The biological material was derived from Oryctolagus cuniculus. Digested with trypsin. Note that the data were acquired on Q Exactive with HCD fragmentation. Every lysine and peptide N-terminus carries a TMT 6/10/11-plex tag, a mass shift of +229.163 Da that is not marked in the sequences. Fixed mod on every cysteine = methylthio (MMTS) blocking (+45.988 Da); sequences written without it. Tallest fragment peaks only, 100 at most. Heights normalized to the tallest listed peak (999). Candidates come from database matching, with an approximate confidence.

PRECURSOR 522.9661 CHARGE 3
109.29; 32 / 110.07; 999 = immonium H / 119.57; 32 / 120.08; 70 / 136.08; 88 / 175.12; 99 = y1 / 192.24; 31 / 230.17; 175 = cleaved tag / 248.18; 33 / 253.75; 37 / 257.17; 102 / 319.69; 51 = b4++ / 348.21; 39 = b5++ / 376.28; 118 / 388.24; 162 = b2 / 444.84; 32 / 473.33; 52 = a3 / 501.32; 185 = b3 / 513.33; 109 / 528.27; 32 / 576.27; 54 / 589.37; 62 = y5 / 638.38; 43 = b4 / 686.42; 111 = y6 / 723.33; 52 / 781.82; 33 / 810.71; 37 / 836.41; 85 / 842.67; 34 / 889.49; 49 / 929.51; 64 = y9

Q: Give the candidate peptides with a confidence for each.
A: ASLHGGEPSTIIR
Certainty: almost certain

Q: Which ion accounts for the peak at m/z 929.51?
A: Ion y9 is the peak at m/z 929.51: the last 9 residues (GGEPSTIIR), charge 1+.

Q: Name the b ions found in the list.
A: b2, b3, b4 and b5.